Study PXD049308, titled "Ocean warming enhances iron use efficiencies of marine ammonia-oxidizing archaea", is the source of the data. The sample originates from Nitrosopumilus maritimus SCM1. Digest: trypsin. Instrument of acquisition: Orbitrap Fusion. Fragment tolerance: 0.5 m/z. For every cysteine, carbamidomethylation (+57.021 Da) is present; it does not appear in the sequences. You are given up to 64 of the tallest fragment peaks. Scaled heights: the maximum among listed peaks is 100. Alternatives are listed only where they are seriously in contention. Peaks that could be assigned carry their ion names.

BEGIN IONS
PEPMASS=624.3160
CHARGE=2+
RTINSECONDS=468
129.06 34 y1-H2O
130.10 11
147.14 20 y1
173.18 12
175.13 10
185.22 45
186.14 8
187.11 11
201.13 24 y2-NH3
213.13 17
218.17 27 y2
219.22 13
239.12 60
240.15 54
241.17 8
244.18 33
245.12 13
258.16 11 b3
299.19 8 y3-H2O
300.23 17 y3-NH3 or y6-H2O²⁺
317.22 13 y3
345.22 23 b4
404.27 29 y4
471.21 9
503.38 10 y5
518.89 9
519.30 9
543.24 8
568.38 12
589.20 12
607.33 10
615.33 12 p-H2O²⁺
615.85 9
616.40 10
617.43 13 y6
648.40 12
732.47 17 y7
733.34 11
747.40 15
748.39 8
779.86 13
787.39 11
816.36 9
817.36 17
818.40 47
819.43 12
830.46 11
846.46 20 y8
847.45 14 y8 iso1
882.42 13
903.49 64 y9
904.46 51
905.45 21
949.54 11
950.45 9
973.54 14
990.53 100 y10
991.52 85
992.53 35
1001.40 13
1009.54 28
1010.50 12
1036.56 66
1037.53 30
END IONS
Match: GSISGNDNVSVAK (prob. 0.99)
PTMs: none | Molecular formula: C50H86N16O21 | Calculated mass: 1246.6153 Da | Bonds covered: 10 of 12 | From protein: NADP oxidoreductase coenzyme F420-dependent (Nmar_0180, A9A1V5) | Position in protein: 56-68 | Measured neutral mass: 1246.617 Da | Order taken from the database: G1-I3